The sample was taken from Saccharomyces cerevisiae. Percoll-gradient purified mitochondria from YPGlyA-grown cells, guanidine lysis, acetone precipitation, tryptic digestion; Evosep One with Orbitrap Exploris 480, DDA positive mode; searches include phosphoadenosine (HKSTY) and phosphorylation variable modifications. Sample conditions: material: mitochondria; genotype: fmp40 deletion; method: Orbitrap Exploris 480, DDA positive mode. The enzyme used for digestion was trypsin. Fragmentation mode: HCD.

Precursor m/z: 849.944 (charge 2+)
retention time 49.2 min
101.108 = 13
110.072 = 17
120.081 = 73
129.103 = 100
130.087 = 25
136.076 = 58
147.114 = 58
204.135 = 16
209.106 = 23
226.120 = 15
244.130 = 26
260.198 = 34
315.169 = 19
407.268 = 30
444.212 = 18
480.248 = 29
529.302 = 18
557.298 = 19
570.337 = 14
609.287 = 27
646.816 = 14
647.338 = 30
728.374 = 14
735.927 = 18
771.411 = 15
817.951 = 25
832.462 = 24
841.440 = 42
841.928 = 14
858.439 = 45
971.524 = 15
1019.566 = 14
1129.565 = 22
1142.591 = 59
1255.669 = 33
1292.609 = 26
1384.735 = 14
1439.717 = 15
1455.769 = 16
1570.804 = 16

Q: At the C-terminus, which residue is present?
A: Lysine (K).

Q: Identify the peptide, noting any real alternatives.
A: KDAELGNISSNYFLK (almost certain, 99%)

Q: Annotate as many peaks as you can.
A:
ion	m/z
a1	101.11
immonium F	120.08
y1-18	129.10
y1-17	130.09
immonium Y	136.08
y1	147.11
b2-18	226.12
b2	244.13
y2	260.20
b3	315.17
y3	407.27
b4	444.21
a5	529.30
b5	557.30
y4	570.34
b12^2+	646.82
y13^2+	728.37
y6	771.41
b8	841.44
y7	858.44
y8	971.52
b11	1129.57
y10	1142.59
y11	1255.67
b12	1292.61
y12	1384.74
b13	1439.72
y13	1455.77
y14	1570.80

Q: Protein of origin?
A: Ribosome assembly protein RSM22, mitochondrial (RSM22, P36056), residues 354 to 368.